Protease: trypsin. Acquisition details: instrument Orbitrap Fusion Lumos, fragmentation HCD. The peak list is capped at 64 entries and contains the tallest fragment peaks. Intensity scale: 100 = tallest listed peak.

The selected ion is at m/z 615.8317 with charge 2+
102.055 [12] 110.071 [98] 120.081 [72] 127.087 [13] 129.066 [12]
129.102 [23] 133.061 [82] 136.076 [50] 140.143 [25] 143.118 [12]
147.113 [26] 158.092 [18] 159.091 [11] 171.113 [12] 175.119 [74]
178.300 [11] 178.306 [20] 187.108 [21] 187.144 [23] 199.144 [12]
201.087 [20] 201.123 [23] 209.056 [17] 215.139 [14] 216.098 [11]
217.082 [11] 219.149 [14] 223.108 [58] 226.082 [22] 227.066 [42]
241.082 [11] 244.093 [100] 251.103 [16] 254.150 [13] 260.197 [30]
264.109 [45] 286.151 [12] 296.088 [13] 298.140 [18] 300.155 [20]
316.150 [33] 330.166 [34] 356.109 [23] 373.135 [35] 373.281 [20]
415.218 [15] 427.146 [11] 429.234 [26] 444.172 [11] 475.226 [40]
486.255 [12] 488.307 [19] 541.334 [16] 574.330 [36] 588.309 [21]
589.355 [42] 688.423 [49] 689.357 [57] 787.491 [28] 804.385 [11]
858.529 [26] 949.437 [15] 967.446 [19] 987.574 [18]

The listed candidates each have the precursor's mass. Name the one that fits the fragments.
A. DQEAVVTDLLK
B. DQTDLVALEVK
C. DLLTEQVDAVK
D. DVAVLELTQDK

The peptide is DQEAVVTDLLK (A). b and y ions with a match: 12 for A, 4 for B, 1 for C and 1 for D.

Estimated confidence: 0.99
Fragment assignments: 102.055 (immonium E), 129.102 (y1-H2O+), 147.113 (y1+), 216.098 (a2+), 226.082 (b2-H2O+), 227.066 (b2-NH3+), 244.093 (b2+), 260.197 (y2+), 298.140 (int. VTD-H2O), 300.155 (int. EAV), 316.150 (int. VTD), 330.166 (int. TDL), 356.109 (b3-NH3+), 373.135 (b3+), 373.281 (y3+), 415.218 (int. VVTD), 427.146 (b4-NH3+), 429.234 (int. VTDL), 444.172 (b4+), 488.307 (y4+), 589.355 (y5+), 688.423 (y6+), 787.491 (y7+), 858.529 (y8+), 987.574 (y9+)